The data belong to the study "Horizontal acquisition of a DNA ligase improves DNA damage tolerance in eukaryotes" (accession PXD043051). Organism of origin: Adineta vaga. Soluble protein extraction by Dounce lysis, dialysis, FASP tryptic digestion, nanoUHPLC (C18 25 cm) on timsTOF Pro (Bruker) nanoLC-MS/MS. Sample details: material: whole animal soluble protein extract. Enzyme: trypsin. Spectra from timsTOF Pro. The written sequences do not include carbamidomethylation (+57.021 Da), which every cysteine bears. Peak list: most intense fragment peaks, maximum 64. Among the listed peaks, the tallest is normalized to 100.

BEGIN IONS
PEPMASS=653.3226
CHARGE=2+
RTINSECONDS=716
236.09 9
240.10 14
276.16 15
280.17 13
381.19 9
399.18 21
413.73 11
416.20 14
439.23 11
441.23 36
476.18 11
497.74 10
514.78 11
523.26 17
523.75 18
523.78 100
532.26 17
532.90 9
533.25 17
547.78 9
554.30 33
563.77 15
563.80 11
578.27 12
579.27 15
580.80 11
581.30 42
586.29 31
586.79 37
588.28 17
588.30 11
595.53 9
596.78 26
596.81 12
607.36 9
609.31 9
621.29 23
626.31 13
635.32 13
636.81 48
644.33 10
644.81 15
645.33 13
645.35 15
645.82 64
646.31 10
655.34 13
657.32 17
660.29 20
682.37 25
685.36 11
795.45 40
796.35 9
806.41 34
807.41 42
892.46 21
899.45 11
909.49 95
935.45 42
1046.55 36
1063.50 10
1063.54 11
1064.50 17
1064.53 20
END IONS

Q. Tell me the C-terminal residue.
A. Lysine (K).

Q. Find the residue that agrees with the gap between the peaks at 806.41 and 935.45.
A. The interval measures 129.04 and matches glutamate (E), residue mass 129.04.

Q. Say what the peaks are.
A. y(8)+ 935.45, b(8)-H2O++ 441.23, y(7)+ 806.41, y(10)++ 596.78, y(5)+ 621.29, y(9)++ 532.26, y(2)+ 276.16, precursor-NH3++ 644.81, b(8)+ 899.45, b(6)+ 685.36, y(9)+ 1063.50

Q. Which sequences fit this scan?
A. LEQEGKDVMEK (99%)

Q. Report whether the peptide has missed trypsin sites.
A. Yes, 1; the enzyme did not cut after K6.

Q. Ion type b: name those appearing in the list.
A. b6 and b8.

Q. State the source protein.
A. Symplekin (EDS130_LOCUS31289, A0A815EEU5, Adineta ricciae), residues 272 to 282 (not unique: other genes encoding it, 7).